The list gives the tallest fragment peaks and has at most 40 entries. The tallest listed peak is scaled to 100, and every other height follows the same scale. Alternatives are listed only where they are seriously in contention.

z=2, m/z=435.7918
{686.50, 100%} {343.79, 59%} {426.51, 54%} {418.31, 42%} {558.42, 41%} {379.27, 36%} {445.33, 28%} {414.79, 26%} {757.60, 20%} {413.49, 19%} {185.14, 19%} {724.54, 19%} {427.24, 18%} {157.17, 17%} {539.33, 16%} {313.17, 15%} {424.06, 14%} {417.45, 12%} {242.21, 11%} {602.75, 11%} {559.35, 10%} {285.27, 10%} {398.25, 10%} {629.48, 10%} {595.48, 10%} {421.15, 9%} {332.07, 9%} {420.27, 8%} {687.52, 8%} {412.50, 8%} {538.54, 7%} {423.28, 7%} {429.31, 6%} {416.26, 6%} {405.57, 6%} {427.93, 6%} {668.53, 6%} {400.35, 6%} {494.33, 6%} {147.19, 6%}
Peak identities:
686.50	y6
343.79	y6(2+)
558.42	y4
379.27	y7(2+)
445.33	y3
757.60	y7
185.14	b2
724.54	b7
157.17	a2
539.33	b6
313.17	b4
242.21	b3
559.35	y4 13C
285.27	a4
629.48	y5
687.52	y6 13C
668.53	y6-18
147.19	y1
Potential peptides:
1. LAGAILK[+57.0215]K, fairly high
Calculated mass: 869.5698 Da; Backbone bonds with an ion: 7 of 7; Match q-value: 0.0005; Protein: Phosphate acyltransferase (plsX, A6QGC9); Residues: 255-262; Species: Staphylococcus aureus; Measured neutral mass: 869.569 Da

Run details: The sample comes from Staphylococcus aureus subsp. aureus str. Newman. Sample conditions: strain: Newman; material: cells; medium: chemically defined medium without methionine; treatment: methionine addition after methionine deprivation; dose: 10 mM methionine; time: 240 min after methionine addition; method: Orbitrap Elite, label-free. Digest: trypsin. Precursors were fragmented using CID. The fragment scans are low resolution (about ±0.5 m/z).